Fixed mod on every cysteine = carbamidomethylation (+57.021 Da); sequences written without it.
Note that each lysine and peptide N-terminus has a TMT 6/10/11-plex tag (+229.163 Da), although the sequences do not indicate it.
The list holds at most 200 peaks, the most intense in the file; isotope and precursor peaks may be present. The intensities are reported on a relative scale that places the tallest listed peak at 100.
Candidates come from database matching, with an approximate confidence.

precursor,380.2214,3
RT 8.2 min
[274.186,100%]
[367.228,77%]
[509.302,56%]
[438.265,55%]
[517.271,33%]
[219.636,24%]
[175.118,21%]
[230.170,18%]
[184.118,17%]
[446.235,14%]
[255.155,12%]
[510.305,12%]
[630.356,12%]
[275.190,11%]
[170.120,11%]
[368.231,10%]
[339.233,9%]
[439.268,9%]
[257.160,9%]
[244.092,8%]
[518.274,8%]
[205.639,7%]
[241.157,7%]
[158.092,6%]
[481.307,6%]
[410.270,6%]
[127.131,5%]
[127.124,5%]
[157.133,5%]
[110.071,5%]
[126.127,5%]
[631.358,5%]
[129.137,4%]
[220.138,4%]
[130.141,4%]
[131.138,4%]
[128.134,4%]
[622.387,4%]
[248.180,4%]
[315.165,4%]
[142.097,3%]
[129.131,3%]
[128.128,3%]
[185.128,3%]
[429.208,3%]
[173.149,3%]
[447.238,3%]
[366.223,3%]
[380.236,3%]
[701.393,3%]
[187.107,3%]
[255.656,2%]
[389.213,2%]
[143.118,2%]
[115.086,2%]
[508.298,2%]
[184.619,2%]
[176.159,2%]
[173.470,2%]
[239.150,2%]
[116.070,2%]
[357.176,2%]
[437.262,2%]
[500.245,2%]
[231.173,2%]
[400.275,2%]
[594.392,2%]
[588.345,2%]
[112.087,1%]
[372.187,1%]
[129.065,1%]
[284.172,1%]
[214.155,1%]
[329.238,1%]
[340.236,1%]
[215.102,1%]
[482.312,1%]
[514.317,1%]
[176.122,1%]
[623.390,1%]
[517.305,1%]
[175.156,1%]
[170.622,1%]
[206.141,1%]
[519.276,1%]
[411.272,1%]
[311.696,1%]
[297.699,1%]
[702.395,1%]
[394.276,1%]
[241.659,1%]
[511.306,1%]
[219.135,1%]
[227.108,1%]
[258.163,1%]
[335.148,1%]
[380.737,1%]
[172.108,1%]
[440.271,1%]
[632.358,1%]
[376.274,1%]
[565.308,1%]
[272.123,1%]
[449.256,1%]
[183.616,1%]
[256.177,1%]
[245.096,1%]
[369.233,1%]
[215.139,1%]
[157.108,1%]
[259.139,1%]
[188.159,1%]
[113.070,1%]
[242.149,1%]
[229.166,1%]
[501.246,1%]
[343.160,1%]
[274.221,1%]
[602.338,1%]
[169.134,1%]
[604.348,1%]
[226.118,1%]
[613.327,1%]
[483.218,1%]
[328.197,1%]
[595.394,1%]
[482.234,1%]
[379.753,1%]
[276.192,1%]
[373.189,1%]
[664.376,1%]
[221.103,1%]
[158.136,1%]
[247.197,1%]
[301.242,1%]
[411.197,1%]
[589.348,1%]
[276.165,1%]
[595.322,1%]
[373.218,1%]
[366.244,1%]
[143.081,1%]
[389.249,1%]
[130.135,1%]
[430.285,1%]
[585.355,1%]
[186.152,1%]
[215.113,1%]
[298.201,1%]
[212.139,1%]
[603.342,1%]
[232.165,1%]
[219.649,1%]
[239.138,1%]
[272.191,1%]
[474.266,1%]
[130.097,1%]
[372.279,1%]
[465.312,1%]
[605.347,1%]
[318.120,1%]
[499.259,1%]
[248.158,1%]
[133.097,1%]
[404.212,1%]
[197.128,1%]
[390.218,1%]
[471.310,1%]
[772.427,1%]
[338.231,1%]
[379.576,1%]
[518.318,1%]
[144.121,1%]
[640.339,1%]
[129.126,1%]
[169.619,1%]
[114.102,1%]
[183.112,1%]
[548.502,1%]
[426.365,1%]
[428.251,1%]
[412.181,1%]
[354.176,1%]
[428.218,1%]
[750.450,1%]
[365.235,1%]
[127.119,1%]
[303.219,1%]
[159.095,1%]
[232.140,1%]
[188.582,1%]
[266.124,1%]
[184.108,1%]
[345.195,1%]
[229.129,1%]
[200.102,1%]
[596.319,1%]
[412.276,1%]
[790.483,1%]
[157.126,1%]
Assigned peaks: 175.118 y1, 274.186 y2, 389.213 y3, 446.235 y4, 517.271 y5, 259.139 y5^2, 630.356 y6, 701.393 y7, 772.427 y8, 367.228 b1, 184.118 b1^2, 438.265 b2, 219.636 b2^2, 509.302 b3, 255.155 b3^2, 622.387 b4, 311.696 b4^2, 750.450 b6, 157.108 y1-H2O, 158.092 y1-NH3, 256.177 y2-H2O, 257.160 y2-NH3, 372.187 y3-NH3, 429.208 y4-NH3, 499.259 y5-H2O, 500.245 y5-NH3, 613.327 y6-NH3, 339.233 a1, 410.270 a2, 481.307 a3, 594.392 a4, 115.086 internal AA-CO, 129.065 internal AG, 143.081 internal AA, 157.133 internal AL-CO, 185.128 internal AL, 187.107 internal DV-CO, 215.102 internal DV, 242.149 internal LAG, 244.092 internal AGD, 272.123 internal GDV, 343.160 internal AGDV, 357.176 internal LAGD, 110.071 imm(H), 112.087 imm(R-NH3), 230.170 tag ion, 126.127 reporter, 127.119 reporter, 127.124 reporter, 127.131 reporter, 128.128 reporter, 128.134 reporter, 129.126 reporter, 129.131 reporter, 129.137 reporter, 130.135 reporter, 130.141 reporter, 131.138 reporter, 158.136 internal AL-CO 13C, 159.095 y1-NH3 13C, 176.122 y1 13C, 184.619 b1^2 13C, 220.138 b2^2 13C, 231.173 tag ion 13C, 245.096 internal AGD 13C, 255.656 b3^2 13C, 258.163 y2-NH3 13C, 275.190 y2 13C, 276.192 y2 13C2, 340.236 a1 13C, 368.231 b1 13C, 369.233 b1 13C2, 373.189 y3-NH3 13C, 390.218 y3 13C, 411.272 a2 13C, 412.276 a2 13C2, 439.268 b2 13C, 440.271 b2 13C2, 447.238 y4 13C, 482.312 a3 13C, 501.246 y5-NH3 13C, 510.305 b3 13C, 511.306 b3 13C2, 518.274 y5 13C, 519.276 y5 13C2, 595.394 a4 13C, 623.390 b4 13C, 631.358 y6 13C, 632.358 y6 13C2, 702.395 y7 13C
Proposed peptide: HAALAGDVR
Confidence: 0.99
Modified residues: only the fixed ones
Formula: C46[13C]4H84N15[15N]O14
Precursor error: -3.0 ppm
Intensity explained: 85%
Source protein: L-type lectin-like domain-containing protein (CTHT_0024750, G0S5M0)
Taxon: Chaetomium thermophilum
Neutral mass: 1137.642 Da

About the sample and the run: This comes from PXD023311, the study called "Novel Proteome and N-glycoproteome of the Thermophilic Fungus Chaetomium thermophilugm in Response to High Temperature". The sample material stems from Thermochaetoides thermophila. Conditions of this sample: strain: CGMCC 3.17990; material: mycelium; medium: CCM medium; time: 3 days growth; temperature: 30, 50 and 55 °C mixed in one TMT set; fraction: 18. Protein cleavage by trypsin. Acquisition: HCD on Q Exactive Plus.